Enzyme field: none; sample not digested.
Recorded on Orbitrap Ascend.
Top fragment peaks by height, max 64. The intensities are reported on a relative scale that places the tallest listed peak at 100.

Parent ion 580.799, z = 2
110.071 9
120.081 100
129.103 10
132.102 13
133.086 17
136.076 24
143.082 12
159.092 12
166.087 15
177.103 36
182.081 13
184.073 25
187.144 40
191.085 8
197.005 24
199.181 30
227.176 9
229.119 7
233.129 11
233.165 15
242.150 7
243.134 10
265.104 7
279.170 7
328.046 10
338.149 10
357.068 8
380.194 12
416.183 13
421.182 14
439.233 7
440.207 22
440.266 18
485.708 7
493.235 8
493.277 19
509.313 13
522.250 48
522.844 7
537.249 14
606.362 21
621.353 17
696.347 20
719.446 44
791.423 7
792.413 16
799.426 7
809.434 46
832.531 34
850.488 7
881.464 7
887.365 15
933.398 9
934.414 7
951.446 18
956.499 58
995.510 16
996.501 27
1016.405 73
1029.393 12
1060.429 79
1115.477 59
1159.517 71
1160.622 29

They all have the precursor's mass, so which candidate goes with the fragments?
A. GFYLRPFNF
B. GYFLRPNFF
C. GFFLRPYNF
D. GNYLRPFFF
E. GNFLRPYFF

C - GFFLRPYNF. Totals of matched b and y ions: 4 for A, 2 for B, 7 for C, 2 for D and 2 for E.

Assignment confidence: very high, 99%
Assignments: {"120.081": "immonium F", "136.076": "immonium Y", "166.087": "y1+", "177.103": "a2+", "621.353": "b5+", "696.347": "y5+", "792.413": "y6-NH3+", "809.434": "y6+", "881.464": "b7+", "956.499": "y7+", "995.510": "b8+"}